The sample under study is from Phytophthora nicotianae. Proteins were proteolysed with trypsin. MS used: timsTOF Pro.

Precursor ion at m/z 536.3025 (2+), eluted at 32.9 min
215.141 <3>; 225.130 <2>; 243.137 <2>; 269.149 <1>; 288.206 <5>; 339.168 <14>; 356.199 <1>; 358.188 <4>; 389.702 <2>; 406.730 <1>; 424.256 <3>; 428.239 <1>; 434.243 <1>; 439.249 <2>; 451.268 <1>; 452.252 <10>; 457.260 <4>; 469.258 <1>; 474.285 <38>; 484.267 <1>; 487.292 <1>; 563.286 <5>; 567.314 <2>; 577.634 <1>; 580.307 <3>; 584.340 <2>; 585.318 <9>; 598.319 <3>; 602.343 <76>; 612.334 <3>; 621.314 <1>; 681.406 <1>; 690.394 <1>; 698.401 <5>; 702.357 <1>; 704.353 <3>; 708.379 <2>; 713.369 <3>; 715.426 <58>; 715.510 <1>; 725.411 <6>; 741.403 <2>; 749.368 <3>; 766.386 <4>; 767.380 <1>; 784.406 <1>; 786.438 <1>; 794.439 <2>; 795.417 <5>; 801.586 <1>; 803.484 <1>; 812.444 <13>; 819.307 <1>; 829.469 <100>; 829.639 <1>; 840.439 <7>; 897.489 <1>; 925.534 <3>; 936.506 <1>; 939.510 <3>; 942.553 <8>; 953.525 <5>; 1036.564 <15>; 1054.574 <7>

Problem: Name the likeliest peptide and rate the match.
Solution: ELNLQWLR 99%

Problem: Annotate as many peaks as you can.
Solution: 288.206 (y(2) +LR), 474.285 (y(3) +W), 602.343 (y(4) +Q), 715.426 (y(5) +L), 829.469 (y(6) +N), 942.553 (y(7) +L), 243.137 (b(2) +EL), 598.319 (b(5) +NLQ), 784.406 (b(6) +W), 897.489 (b(7) +L), 457.260 (y(3)-NH3), 585.318 (y(4)-NH3), 698.401 (y(5)-NH3), 812.444 (y(6)-NH3), 406.730 (y(6)-NH3^2), 925.534 (y(7)-NH3), 339.168 (b(3)-H2O), 452.252 (b(4)-H2O), 580.307 (b(5)-H2O), 766.386 (b(6)-H2O), 767.380 (b(6)-NH3), 215.141 (a(2))

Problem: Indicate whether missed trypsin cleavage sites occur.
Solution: No, none.